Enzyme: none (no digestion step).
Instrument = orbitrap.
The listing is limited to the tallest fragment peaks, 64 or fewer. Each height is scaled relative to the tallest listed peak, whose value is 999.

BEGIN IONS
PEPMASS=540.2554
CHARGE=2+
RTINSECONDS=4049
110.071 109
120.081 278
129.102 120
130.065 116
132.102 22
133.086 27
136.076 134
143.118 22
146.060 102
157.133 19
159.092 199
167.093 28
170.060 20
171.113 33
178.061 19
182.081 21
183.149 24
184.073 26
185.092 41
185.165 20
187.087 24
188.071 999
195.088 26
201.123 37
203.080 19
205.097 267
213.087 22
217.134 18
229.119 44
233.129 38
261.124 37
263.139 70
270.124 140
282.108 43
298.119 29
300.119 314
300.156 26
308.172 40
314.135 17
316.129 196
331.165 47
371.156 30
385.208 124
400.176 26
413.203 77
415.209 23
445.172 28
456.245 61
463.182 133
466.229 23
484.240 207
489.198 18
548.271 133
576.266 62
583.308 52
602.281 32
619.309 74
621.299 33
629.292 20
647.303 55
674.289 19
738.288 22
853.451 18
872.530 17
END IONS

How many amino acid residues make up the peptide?
Number of residues: 9.

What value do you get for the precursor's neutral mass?
From (m/z − 1.00728) × 2 we get 1078.496 Da.

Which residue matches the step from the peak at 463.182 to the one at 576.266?
Gap of 113.084 observed, consistent with residue mass 113.084 for leucine or isoleucine (L/I).

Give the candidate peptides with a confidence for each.
YPSDIAVEW, 99%

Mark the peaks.
205.097 y1 +W | 261.124 b2 +YP | 463.182 b4 +SD | 576.266 b5 +I | 647.303 b6 +A | 187.087 y1-18 | 316.129 y2-18 | 445.172 b4-18 | 629.292 b6-18 | 233.129 a2 | 548.271 a5 | 619.309 a6 | 282.108 int PSD-18 | 300.119 int PSD | 300.156 int DIA | 413.203 int PSDI | 484.240 int PSDIA | 583.308 int PSDIAV | 136.076 imm(Y) | 159.092 imm(W)

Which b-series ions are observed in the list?
b2, b4, b5 and b6.

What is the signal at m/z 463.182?
m/z 463.182 is identified as b4, representing the first 4 residues (YPSD), charge 1+.

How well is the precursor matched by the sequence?
Compared with the calculated m/z (540.2558), the error amounts to -0.8 ppm.